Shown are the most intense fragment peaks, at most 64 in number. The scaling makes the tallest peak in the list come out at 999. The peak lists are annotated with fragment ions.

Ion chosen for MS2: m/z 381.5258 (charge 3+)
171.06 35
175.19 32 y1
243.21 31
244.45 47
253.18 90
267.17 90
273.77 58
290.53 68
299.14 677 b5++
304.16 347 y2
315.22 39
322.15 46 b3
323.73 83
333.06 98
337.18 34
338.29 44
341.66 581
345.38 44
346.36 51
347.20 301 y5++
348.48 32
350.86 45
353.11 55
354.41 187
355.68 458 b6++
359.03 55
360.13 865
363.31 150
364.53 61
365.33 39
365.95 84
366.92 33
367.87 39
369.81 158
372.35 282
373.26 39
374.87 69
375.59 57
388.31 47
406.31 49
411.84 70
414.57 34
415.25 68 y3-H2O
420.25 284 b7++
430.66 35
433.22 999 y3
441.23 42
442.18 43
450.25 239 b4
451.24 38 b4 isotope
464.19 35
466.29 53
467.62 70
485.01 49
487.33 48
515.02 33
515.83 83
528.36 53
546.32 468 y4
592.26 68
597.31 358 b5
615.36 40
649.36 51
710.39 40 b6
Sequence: AHLQM(+15.99)LEER, high, 99%
Modified residues: oxidation on M5; Formula: C47H79N15O16S; Monoisotopic mass: 1141.5550 Da; Mass error: +0.5 ppm; Matched intensity: 49%; Bonds covered: 6 of 8; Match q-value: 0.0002; From protein: Threonine--tRNA ligase (thrS, A6QHL6); Protein positions: 230-238; Order not shown by the fragments: A1-L3

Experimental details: The sample was taken from Staphylococcus aureus subsp. aureus str. Newman. Recorded for this sample: strain: Newman; material: cells; medium: chemically defined medium without methionine; treatment: methionine addition after methionine deprivation; dose: 10 mM methionine; time: 60 min after methionine addition; method: Orbitrap Elite, label-free. Digested with trypsin. Dissociation method: CID. Low-resolution MS/MS; allow 0.5 m/z on fragment masses.